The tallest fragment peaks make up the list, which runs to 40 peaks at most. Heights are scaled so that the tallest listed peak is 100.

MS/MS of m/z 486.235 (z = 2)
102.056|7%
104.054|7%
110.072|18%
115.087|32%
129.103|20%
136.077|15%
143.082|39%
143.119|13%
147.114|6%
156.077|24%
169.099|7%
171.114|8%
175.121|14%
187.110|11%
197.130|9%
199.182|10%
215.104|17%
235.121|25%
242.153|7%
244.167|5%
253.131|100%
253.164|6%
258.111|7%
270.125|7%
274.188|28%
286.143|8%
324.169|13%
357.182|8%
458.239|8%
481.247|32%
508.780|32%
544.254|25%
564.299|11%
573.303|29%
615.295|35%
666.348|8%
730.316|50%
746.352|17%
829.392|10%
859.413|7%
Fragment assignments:
156.077	y1
253.131	y2
324.169	y3
544.254	y5
615.295	y6
730.316	y7
829.392	y8
143.082	b2
242.153	b3
357.182	b4
235.121	y2-H2O
115.087	a2
143.119	AV-CO internal
169.099	AP internal
171.114	AV internal
187.110	VD-CO internal
215.104	VD internal
286.143	AVD internal
110.072	imm. H
136.077	imm. Y
Candidate sequences:
- AAVDAGYAPH (99%)
Modified residues: none
Theoretical neutral mass: 970.4508 Da
Backbone bonds with an ion: 7 of 9
Measured neutral mass: 970.455 Da

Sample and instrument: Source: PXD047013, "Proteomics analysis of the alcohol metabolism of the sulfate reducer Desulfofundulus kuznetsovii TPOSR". Origin (species): Desulfofundulus sp. TPOSR. Conditions of this sample: strain: TPOSR (DSM 110707); genome: GCF_011393055.1; material: cells; treatment: methanol (20 mM) as electron donor; time: mid-exponential phase. Enzyme: trypsin. Spectra were recorded on Orbitrap Exploris 480 using HCD fragmentation.